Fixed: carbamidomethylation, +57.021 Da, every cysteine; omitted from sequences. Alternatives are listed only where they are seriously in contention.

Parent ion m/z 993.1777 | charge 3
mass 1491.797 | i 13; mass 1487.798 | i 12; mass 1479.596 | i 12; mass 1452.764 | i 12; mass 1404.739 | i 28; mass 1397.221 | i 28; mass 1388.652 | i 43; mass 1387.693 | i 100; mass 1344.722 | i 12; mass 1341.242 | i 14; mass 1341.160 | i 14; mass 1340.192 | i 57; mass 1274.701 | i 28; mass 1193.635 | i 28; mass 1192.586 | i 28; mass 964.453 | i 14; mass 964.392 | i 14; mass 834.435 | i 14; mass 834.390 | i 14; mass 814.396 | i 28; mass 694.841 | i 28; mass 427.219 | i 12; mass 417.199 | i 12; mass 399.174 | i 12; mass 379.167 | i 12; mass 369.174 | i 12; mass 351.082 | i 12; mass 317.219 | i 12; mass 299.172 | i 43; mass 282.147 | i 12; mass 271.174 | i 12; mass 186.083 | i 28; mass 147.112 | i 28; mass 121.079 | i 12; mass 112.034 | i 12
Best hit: NALSDALEIIHQVSVPVDIENEEAMIK
P(correct): 90%
Runners-up: nothing close
Theoretical neutral mass: 2976.5114 Da
Explained intensity: 45%
Precursor neutral mass: 2976.511 Da
Residues whose order the peaks leave open: N1-L3, S4-E8, I9-V13, P16-E20, N21-I26
Identified fragments:
m/z 1387.693: y12
m/z 1340.192: y24(2+)
m/z 299.172: b3
m/z 147.112: y1
m/z 814.396: b8
m/z 1404.739: b13
m/z 834.390: y7
m/z 1491.797: b14
m/z 271.174: a3
m/z 282.147: b3-NH3
m/z 369.174: b4-NH3

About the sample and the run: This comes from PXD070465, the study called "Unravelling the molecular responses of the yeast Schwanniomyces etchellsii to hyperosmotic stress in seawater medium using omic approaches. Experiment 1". Sample details: organism: Schwanniomyces etchellsii; strain: CECT 11406; material: yeast cells. The enzyme used for digestion was trypsin. Measured on TripleTOF 6600+.